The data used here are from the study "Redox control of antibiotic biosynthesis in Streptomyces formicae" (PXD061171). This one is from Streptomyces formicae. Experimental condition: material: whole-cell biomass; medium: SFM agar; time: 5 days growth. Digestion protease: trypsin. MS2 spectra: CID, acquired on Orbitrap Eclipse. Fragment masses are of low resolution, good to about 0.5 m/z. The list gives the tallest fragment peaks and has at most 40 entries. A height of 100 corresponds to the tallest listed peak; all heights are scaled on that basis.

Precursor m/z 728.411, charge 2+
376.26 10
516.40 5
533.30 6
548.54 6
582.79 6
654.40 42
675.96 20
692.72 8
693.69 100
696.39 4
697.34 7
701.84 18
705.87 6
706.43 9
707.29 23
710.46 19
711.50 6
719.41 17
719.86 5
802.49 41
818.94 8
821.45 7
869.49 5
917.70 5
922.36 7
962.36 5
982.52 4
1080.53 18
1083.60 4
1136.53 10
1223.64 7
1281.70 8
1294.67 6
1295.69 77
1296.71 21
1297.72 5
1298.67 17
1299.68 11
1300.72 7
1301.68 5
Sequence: [+304.2071]-AYDSQLTVVR
Match probability: 0.99
Mods: a TMTpro tag on the N-terminus
Molecular formula: C58[13C]7H107N15[15N]2O20
Share of listed intensity explained: 26%
Cleavages seen: 6 of 9
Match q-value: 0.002
Taxon: Streptomyces formicae
Residues whose order the peaks leave open: Y2-D3, S4-Q5
Marked peaks: [(376.26, "b1"), (654.40, "b3"), (697.34, "y6-H2O"), (719.41, "precursor-H2O 2+"), (802.49, "y7"), (869.49, "b5"), (982.52, "b6"), (1080.53, "y9"), (1083.60, "b7"), (1281.70, "b9")]